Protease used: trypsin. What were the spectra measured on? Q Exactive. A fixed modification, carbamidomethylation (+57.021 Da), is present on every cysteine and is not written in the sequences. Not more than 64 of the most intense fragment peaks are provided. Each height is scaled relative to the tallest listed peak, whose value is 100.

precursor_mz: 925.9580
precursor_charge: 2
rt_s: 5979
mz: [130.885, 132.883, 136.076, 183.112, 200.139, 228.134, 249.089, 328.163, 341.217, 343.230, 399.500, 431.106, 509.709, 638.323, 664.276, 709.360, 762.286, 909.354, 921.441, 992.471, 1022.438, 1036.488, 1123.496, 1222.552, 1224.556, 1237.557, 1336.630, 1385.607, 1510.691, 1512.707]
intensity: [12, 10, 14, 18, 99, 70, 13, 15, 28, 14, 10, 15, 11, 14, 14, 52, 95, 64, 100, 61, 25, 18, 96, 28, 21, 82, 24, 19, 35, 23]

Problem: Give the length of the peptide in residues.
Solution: Length: 17 residues.

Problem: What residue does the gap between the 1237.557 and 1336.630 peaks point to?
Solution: Observed 99.073, residue mass 99.068, matched to valine (V).

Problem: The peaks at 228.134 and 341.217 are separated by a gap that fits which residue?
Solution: Measured gap 113.083 versus residue mass 113.084: a match to leucine or isoleucine (L/I).

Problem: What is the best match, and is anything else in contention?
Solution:
1) NILSSVNMAPDAQFSTR (prob. 99%)

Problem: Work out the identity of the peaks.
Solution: y(5) (638.323) | y(6) (709.360) | y(8) (921.441) | y(9) (992.471) | y(11) (1237.557) | y(12) (1336.630) | y(14) (1510.691) | b(2) (228.134) | b(3) (341.217) | a(2) (200.139)

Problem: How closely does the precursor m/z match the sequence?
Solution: A theoretical m/z of 925.9569 puts the error at +1.2 ppm.

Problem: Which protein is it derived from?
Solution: Neutral alpha-glucosidase AB (GANAB, A0A671WPC5), residues 877 to 893.

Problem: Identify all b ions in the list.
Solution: b2 and b3.

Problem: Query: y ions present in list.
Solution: y5, y6, y8, y9, y11, y12 and y14.